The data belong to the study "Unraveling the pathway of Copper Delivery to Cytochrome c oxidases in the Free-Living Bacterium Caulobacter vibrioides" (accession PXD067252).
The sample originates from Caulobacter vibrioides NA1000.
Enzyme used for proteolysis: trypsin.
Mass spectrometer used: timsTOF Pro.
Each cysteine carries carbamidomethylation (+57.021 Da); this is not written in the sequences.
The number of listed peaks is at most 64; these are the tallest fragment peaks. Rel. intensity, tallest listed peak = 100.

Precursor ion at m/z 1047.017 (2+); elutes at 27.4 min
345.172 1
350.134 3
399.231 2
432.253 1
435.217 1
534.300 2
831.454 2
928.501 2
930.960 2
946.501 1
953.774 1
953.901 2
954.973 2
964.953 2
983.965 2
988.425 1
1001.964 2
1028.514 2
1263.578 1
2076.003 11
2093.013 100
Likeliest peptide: ADYLVAVADNDDKRDPTSK 60%
Neutral mass: 2092.019 Da
Marked peaks:
* 432.25 = y4
* 831.45 = y7
* 946.50 = y8
* 350.13 = b3
* 928.50 = y8-H2O
* 964.95 = b18-H2O++
* 2093.01 = parent